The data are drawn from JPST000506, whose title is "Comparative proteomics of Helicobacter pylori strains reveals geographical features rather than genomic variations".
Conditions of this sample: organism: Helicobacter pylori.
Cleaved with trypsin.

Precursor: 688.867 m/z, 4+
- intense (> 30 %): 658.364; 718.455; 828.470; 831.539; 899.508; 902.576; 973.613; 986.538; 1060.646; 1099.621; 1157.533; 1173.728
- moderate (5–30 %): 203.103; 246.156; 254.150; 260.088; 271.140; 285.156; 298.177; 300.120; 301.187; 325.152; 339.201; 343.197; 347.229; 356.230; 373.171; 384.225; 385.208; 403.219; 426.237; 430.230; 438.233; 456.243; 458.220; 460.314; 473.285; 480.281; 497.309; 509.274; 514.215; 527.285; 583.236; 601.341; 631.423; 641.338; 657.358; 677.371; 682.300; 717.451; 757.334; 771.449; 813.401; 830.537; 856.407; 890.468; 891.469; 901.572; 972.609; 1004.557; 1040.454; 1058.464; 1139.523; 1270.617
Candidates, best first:
1) ASGLEPSDVDSVILGNVLSAGLGQNIAR (prob. 99%)
Elemental formula: C117H198N34O42 | Monoisotopic mass: 2751.4403 Da | Intensity explained: 47% | Backbone bonds with an ion: 15 of 27 | Species: Helicobacter pylori | Observed mass: 2751.439 Da | Termini: one end was not made by the enzyme | Stretches of unproven order: A1-E5, P6-D8, D10-S11, L14-V17, N25-I26, A27-R28
Fragment assignments: 246.16 is y2; 473.29 is y4; 601.34 is y5; 658.36 is y6; 771.45 is y7; 828.47 is y8; 899.51 is y9; 986.54 is y10; 1099.62 is y11; 458.22 is b5; 757.33 is b8; 856.41 is b9; 1058.46 is b11; 1157.53 is b12; 1270.62 is b13; 641.34 is y6-17; 1040.45 is b11-18; 1139.52 is b12-18; 430.23 is a5; 271.14 is internal GNV; 285.16 is internal LGN; 300.12 is internal PSD; 384.23 is internal LGNV; 514.22 is internal PSDVD